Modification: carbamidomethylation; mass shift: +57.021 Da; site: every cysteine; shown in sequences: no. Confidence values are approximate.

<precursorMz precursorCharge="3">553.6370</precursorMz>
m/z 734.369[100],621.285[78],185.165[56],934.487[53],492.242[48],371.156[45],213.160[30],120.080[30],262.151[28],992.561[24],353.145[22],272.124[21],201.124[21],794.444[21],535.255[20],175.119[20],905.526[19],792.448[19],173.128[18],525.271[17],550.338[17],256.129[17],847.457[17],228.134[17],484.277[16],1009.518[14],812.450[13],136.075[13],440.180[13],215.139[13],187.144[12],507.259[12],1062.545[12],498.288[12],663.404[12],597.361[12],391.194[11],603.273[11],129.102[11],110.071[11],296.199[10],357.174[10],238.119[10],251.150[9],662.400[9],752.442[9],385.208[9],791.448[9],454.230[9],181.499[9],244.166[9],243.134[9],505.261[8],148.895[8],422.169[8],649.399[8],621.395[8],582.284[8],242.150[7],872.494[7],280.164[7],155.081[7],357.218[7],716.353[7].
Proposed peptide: LVVGDIQSLLETESR (confidence 0.99)
Modifications: none
Formula: C71H123N19O26
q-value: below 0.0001
Source protein: Glycine cleavage T-protein (Aminomethyl transferase) domain-containing protein (TGME49_237470, S8GDT8)
Measured neutral mass: 1657.889 Da
Assignments:
175.119,y1
262.151,y2
391.194,y3
492.242,y4
621.285,y5
734.369,y6
847.457,y7
934.487,y8
1062.545,y9
213.160,b2
484.277,b5
597.361,b6
812.450,b8
603.273,y5-H2O
716.353,y6-H2O
794.444,b8-H2O
185.165,a2
173.128,internal SL-CO
201.124,internal SL
215.139,internal LE-CO
242.150,internal IQ
243.134,internal LE
272.124,internal VGD
385.208,internal VGDI

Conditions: Sample from Toxoplasma gondii ME49. Experimental condition: strain: ME49; extract: in-gel tryptic digest. Cleaved with trypsin. The experiment used Orbitrap Eclipse as its mass spectrometer.